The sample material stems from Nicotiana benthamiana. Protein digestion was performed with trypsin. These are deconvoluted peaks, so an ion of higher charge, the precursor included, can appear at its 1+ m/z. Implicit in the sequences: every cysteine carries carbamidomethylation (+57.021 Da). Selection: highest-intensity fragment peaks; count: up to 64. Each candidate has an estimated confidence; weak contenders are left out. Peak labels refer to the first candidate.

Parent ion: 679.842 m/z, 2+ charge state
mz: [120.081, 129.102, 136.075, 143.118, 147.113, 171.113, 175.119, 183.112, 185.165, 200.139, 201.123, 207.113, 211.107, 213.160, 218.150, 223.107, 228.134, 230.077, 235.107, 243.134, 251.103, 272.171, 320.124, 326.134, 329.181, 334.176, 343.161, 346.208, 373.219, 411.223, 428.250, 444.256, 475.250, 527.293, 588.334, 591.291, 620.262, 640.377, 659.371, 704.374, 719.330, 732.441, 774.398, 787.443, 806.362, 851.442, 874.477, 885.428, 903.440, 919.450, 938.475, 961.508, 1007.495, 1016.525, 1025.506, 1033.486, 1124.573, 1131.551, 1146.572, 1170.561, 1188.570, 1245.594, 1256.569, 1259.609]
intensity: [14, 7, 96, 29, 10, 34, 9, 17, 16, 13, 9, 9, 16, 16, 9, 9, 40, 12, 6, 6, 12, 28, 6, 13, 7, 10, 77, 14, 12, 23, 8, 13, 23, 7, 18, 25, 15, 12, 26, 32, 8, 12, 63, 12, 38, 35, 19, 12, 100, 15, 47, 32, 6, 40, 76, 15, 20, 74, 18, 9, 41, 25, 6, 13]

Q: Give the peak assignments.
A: 120.081 (imm F); 136.075 (imm Y); 143.118 (a2); 171.113 (b2); 175.119 (y1); 272.171 (y2); 334.176 (b3); 373.219 (y3); 444.256 (y4); 527.293 (y5-CH4SO); 591.291 (y5); 640.377 (y6-CH4SO); 704.374 (y6); 787.443 (y7-CH4SO); 851.442 (y7); 874.477 (y8-CH4SO); 938.475 (y8); 961.508 (y9-CH4SO); 1007.495 (y9-H2O); 1025.506 (y9); 1124.573 (y10-CH4SO); 1170.561 (y10-H2O); 1188.570 (y10); 1259.609 (y11)

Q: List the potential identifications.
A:
1. VAYSSFLM[+15.9949]ATPR, probability 0.99

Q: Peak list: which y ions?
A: y1, y2, y3, y4, y5, y6, y7, y8, y9, y10 and y11.

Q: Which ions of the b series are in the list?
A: b2 and b3.

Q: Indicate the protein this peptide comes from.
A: SNU114 homolog (LOC104242211, A0A1U7Y0V7, Nicotiana sylvestris), residues 829 to 840 (other genes whose proteins hold it: 1).